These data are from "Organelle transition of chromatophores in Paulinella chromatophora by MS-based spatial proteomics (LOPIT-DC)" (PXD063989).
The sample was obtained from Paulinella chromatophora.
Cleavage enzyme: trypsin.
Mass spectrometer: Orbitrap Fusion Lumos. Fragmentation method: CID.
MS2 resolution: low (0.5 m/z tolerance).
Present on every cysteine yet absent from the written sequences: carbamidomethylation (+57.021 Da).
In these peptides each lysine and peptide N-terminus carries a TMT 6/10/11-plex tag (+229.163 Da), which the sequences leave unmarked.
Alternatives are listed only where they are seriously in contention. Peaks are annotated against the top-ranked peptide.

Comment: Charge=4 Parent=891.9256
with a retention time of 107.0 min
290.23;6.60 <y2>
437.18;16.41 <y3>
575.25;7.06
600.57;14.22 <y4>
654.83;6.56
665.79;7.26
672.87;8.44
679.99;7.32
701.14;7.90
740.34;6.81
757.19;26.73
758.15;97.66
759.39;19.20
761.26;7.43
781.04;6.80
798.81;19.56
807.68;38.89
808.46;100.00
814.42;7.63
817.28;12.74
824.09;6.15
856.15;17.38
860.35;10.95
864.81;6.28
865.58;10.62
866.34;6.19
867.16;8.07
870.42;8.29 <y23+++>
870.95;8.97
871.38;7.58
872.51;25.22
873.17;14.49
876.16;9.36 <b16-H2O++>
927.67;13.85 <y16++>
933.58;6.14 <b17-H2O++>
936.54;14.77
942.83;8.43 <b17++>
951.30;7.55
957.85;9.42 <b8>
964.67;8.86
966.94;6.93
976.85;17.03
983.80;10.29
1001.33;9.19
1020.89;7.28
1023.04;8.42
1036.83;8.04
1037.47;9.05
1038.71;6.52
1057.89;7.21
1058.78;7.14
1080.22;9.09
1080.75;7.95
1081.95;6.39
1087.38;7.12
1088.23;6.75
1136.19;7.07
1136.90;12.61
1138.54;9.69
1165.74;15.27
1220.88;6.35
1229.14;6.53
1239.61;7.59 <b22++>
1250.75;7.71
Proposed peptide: ASAISIANDRN[Deamidated]GITPGDCSSLM[Oxidation]SEIGTYFDR
P(correct): 65%
Alternative assignments: ASAISIAN[Deamidated]DRNGITPGDCSSLM[Oxidation]SEIGTYFDR 5%; other 30%
Precursor neutral mass: 3563.673 Da